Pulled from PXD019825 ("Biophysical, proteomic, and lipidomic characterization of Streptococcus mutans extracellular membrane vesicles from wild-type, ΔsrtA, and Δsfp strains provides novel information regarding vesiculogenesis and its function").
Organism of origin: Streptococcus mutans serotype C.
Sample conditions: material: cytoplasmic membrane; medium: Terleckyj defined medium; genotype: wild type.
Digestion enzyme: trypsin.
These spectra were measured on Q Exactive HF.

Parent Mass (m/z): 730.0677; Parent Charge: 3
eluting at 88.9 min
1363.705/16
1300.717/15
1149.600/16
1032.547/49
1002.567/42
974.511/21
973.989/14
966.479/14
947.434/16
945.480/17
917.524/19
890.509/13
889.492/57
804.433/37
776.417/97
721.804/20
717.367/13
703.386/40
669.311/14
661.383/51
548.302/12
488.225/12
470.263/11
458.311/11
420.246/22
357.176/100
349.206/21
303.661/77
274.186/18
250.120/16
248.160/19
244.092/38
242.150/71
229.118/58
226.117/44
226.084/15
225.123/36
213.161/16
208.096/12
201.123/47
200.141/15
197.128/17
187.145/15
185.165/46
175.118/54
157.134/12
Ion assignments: 248.16 y2 | 349.21 y3 | 420.25 y4 | 548.30 y5 | 661.38 y6 | 776.42 y7 | 889.49 y8 | 1002.57 y9 | 1149.60 y10 | 1363.71 y12 | 242.15 b2 | 357.18 b3 | 470.26 b4 | 225.12 b2-NH3 | 201.12 int(DL-CO) | 229.12 int(DL) | 244.09 int(QD)
Top candidate: IQDLLNKDVM[Oxidation]LLDLQATTK
How sure: firm
Other candidates: -
Elemental formula: C95H166N24O32S
Mass error: -0.4 ppm
Explained intensity: 51%
Bond coverage: 13 of 18
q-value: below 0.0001
Measured neutral mass: 2187.181 Da
Residues the ladder does not order: I1-Q2, L5-K7, D8-V9, T18-K19